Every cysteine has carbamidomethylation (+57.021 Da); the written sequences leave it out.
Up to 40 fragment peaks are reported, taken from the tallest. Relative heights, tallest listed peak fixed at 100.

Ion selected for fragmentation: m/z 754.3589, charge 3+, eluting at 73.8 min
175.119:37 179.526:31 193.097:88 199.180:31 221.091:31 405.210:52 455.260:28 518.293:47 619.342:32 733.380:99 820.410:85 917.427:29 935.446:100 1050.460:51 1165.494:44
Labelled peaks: 175.119 [y1 +R], 405.210 [y3 +TE], 518.293 [y4 +L], 619.342 [y5 +T], 733.380 [y6 +N], 820.410 [y7 +S], 935.446 [y8 +N[+0.9840]], 1050.460 [y9 +D], 1165.494 [y10 +D], 917.427 [y8-H2O], 199.180 [a2], 193.097 [int. GY-CO], 221.091 [int. GY]
Interpretation: LIGTTAGYVGYDDN[+0.9840]SNTLTER (90%)
PTMs: deamidation on N14
Monoisotopic mass: 2260.0495 Da
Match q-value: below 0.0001
Source protein: Clp-like ATP-dependent protease, ATP-binding subunit (clp, Q8DUH3)

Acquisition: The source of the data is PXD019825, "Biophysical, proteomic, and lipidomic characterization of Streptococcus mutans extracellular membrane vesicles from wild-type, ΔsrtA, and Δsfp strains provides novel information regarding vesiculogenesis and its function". The sample is from Streptococcus mutans serotype C. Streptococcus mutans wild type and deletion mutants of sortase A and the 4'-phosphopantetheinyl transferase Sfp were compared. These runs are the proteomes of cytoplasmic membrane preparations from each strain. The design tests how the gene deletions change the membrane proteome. The sample: material: cytoplasmic membrane; medium: Terleckyj defined medium; genotype: sfp deletion. Digestion enzyme: trypsin. Mass spectrometer: Q Exactive HF.